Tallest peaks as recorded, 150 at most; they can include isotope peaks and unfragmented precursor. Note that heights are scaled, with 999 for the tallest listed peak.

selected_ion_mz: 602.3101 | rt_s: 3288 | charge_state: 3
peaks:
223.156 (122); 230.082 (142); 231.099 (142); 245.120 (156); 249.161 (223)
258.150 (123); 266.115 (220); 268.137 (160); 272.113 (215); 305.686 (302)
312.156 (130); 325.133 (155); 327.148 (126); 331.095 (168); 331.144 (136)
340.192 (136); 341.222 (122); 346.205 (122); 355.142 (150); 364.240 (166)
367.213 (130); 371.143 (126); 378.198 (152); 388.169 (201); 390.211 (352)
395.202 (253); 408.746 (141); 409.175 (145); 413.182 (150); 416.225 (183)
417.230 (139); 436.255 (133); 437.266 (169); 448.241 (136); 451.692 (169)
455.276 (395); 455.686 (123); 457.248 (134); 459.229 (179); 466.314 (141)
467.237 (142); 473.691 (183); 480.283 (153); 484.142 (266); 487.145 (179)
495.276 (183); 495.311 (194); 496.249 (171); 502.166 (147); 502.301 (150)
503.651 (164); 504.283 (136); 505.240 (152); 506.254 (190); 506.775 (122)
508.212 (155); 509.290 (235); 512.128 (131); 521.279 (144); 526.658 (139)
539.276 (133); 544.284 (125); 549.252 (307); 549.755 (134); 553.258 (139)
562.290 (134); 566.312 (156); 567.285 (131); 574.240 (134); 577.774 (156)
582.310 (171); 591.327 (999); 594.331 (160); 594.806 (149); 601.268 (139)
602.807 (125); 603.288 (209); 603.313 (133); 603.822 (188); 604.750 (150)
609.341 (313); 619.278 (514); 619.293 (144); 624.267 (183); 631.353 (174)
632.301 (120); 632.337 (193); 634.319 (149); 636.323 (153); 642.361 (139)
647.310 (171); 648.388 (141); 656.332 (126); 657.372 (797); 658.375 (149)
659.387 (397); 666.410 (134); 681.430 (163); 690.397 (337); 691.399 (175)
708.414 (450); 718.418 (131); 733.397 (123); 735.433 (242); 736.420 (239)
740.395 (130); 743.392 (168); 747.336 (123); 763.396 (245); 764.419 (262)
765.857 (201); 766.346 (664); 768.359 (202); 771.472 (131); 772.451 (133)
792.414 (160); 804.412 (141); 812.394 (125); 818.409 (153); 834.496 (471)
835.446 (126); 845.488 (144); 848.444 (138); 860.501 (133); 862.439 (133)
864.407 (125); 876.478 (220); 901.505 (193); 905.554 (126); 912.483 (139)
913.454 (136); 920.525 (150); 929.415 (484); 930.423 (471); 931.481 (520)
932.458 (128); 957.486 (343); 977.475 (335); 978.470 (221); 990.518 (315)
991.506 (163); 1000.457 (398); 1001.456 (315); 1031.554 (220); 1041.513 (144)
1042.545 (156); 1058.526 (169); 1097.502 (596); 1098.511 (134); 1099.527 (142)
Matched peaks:
390.211	y3 +SQR
505.240	y4 +D
619.278	y5 +N
766.346	y6 +F
929.415	y7 +Y
1000.457	y8 +A
1097.502	y9 +P
549.252	y9²⁺
395.202	b4
609.341	b6 +IT
708.414	b7 +V
876.478	b9 +PA
591.327	b6-H2O
690.397	b7-H2O
268.137	a3
549.755	y9²⁺ M+1
691.399	b7-H2O M+1
930.423	y7 M+1
1001.456	y8 M+1
1098.511	y9 M+1
Peptide call: HSAVITVPAYFNDSQR, probability 99%
Elemental formula: C80H121N23O25 | Calculated monoisotopic mass: 1803.8904 Da | Precursor mass error: +10.0 ppm | Intensity explained: 25% | Backbone bonds with an ion: 9 of 15 | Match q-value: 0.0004 | From protein: Heat shock-related 70 kDa protein 2 (HSPA2, P54652) | Location: 141-156

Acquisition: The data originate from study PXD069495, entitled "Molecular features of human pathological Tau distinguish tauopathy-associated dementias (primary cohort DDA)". This sample is of Homo sapiens origin. Pathological Tau was isolated from post-mortem brains of people with different tauopathies (Alzheimer disease, familial AD, chronic traumatic encephalopathy, corticobasal degeneration, Pick's disease, progressive supranuclear palsy, dementia with Lewy bodies) and healthy controls to map disease-specific post-translational modifications. This subset holds data-dependent acquisition runs of sarkosyl-insoluble Tau fractions from Alzheimer disease and chronic traumatic encephalopathy cases. Recorded for this sample: material: cerebral cortex; clinical group: Alzheimer disease; extract: sarkosyl-insoluble fraction. Digestion was done with trypsin. Recorded on timsTOF Pro.